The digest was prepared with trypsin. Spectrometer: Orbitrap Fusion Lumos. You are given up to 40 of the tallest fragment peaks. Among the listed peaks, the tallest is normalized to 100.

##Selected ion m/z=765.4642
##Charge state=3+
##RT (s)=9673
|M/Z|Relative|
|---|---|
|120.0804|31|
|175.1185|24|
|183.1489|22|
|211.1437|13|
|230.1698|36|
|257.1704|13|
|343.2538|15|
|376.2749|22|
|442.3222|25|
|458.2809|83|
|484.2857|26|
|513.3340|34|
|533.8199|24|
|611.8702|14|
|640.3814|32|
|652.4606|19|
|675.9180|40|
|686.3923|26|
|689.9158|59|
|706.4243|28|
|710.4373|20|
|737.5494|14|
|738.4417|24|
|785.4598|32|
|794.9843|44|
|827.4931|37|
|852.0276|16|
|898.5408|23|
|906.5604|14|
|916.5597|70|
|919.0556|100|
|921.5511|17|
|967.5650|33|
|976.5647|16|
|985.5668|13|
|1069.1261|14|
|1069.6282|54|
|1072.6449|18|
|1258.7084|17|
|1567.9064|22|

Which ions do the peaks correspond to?
| m/z | ion |
|---|---|
| 175.1185 | y1 |
| 706.4243 | y6 |
| 916.5597 | y8 |
| 1072.6449 | y10 |
| 1258.7084 | y12 |
| 1567.9064 | y15 |
| 919.0556 | y17^2+ |
| 976.5647 | y18^2+ |
| 343.2538 | b1 |
| 458.2809 | b2 |
| 611.8702 | b9^2+ |
| 640.3814 | b10^2+ |
| 689.9158 | b11^2+ |
| 738.4417 | b12^2+ |
| 794.9843 | b13^2+ |
| 898.5408 | y8-H2O |
| 967.5650 | y18-H2O^2+ |
| 710.4373 | b4-NH3 |
| 906.5604 | b6-NH3 |
| 921.5511 | b16-H2O^2+ |
| 183.1489 | int PI-CO |
| 211.1437 | int PI |
| 120.0804 | imm(F) |
| 230.1698 | intact tag |

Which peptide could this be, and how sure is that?
[+229.1629]-IDLRPVLGEGVPILASFLR - 99%